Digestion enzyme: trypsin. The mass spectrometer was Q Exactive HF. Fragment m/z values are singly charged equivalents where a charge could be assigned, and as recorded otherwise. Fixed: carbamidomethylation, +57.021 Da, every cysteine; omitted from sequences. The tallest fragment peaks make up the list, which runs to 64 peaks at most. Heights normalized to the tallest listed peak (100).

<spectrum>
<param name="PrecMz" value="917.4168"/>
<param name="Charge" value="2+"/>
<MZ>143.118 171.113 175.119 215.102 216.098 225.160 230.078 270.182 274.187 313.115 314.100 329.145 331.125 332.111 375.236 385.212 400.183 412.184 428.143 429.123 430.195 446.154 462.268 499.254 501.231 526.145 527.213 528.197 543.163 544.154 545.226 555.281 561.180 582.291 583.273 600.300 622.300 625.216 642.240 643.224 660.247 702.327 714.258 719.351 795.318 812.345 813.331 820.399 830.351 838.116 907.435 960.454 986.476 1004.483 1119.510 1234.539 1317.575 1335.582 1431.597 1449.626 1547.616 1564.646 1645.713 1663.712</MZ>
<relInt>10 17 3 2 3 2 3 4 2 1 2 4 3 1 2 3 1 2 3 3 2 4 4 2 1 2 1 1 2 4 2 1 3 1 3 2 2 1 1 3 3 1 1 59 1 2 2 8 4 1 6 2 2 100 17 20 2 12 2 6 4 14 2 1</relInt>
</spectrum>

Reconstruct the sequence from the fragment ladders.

In neutral form, the 2+ precursor at m/z 917.4168 has a mass of 1832.819 Da.

The y ladder begins at 19.018 (water plus a proton) and is read from the C-terminus:
y1 175.119: +156.101 = R
y2 274.187: +99.068 = V
y3 375.236: +101.049 = T
y4 462.268: +87.032 = S
y5 622.300: +160.032 = C(+57.02)
y6 719.351: +97.051 = P
y7 820.399: +101.048 = T
y8 907.435: +87.036 = S
y9 1004.483: +97.048 = P
y10 1119.510: +115.027 = D
y11 1234.539: +115.029 = D
y12 1335.582: +101.043 = T
y13 1449.626: +114.044 = N
y14 1564.646: +115.020 = D
y15 1663.712: +99.066 = V
Spacing between the final y ion and MH+: 170.11 = tentatively A + V, or G + L/I, order unknown

b ions read from the N-terminal end; the starting point is a proton (1.007):
b2 171.113: +170.106 = tentatively A + V, or G + L/I, order unknown
b3 270.182: +99.069 = V
b4 385.212: +115.030 = D
b5 499.254: +114.042 = N
b6 600.300: +101.046 = T
b8 830.351: +230.051 = perhaps D + D

From these steps alone: {170.106}VDNTDDPSTPCSTVR.

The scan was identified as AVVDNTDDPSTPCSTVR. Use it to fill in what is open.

170.106 = AV (calculated 170.106)
Its calculated mass is 1832.821 Da, and the precursor gives 1832.819.

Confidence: very high
Matched peaks: 1004.483 y9; 719.351 y6; 1234.539 y11; 171.113 b2; 1119.510 y10; 1564.646 y14; 1335.582 y12; 143.118 a2; 820.399 y7; 907.435 y8; 1449.626 y13; 830.351 b8; 329.145 int(VDN); 462.268 y4; 1547.616 y14-NH3; 270.182 b3; 446.154 int(DNTD); 175.119 y1; 583.273 b6-NH3; 331.125 int(DNT); 385.212 b4; 230.078 int(DN); 216.098 int(NT); 430.195 int(VDNT); 600.300 b6; 375.236 y3; 813.331 b8-NH3; 499.254 b5; 215.102 int(VD); 314.100 int(TDD-H2O); 274.187 y2; 1645.713 y15-H2O; 812.345 b8-H2O; 986.476 y9-H2O; 1317.575 y12-H2O; 622.300 y5; 1663.712 y15; 702.327 y6-NH3; 313.115 int(DNT-H2O); 332.111 int(TDD); 582.291 b6-H2O